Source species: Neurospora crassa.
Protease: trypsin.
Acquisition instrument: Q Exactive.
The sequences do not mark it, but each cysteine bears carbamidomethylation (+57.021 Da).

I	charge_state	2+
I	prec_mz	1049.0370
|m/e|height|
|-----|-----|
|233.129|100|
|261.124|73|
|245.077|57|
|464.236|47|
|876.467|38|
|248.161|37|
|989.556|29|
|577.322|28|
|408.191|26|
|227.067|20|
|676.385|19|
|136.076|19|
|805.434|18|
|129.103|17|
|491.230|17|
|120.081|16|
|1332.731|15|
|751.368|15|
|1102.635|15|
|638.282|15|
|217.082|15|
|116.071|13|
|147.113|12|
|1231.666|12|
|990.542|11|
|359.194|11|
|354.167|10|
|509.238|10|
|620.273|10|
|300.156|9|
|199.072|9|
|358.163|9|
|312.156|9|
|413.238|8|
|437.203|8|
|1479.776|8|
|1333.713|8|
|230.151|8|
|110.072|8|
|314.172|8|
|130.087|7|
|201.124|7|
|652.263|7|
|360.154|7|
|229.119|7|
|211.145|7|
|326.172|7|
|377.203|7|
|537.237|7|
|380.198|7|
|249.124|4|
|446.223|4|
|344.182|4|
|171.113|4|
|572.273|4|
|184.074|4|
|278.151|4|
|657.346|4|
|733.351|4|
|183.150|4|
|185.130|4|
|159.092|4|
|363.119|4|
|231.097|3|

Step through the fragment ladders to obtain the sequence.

The uncharged mass of the precursor at m/z 1049.0370 (2+) is 2096.059 Da.

Reading from the C-terminal end, the y series starts at water plus a proton (19.018):
y1 147.113: +128.095 = K
y2 248.161: +101.048 = T
y3 377.203: +129.042 = E
y4 464.236: +87.033 = S
y5 577.322: +113.086 = L/I
y6 676.385: +99.063 = V
y7 805.434: +129.049 = E
y8 876.467: +71.033 = A
y9 989.556: +113.089 = L/I
y10 1102.635: +113.079 = L/I
y11 1231.666: +129.031 = E
y12 1332.731: +101.065 = T
Step from the final y ion to the whole peptide (MH+): 764.34 = an unread stretch

We read the b series from the N-terminus, starting from a proton (1.007):
b2 245.077: +244.070 = possibly D + E, or M(+15.99) + P (order not shown)
b3 358.163: +113.086 = L/I

Between the cleavages of b 358.163 and y 1332.731, by the precursor mass: 407.18 = an unread stretch

Sequence with mass gaps: {244.070}L{407.18}TELLAEVLSETK. Each L may be isoleucine.

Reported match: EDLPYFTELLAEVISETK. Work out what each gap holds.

ED accounts for the 244.070 gap (calc. 244.070).
PYF accounts for the 407.18 gap (calc. 407.185).
Its calculated mass is 2096.057 Da, and the precursor gives 2096.059.

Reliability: 99%
Assigned peaks: 120.08: imm(F), 129.10: y1-H2O, 130.09: y1-NH3, 136.08: imm(Y), 147.11: y1, 183.15: LP-CO internal, 185.13: LA internal, 201.12: IS internal, 211.15: LP internal, 217.08: a2, 227.07: b2-H2O, 229.12: DL internal, 230.15: y2-H2O, 231.10: TE internal, 233.13: PY-CO internal, 245.08: b2, 248.16: y2, 249.12: FT internal, 261.12: PY internal, 300.16: AEV internal, 314.17: LAE internal, 326.17: DLP internal, 344.18: TEL internal, 358.16: b3, 359.19: y3-H2O, 377.20: y3, 408.19: PYF internal, 413.24: LAEV internal, 437.20: b4-H2O, 446.22: y4-H2O, 464.24: y4, 509.24: PYFT internal, 577.32: y5, 638.28: PYFTE internal, 676.39: y6, 751.37: PYFTEL internal, 805.43: y7, 876.47: y8, 989.56: y9, 1102.64: y10, 1231.67: y11, 1332.73: y12, 1479.78: y13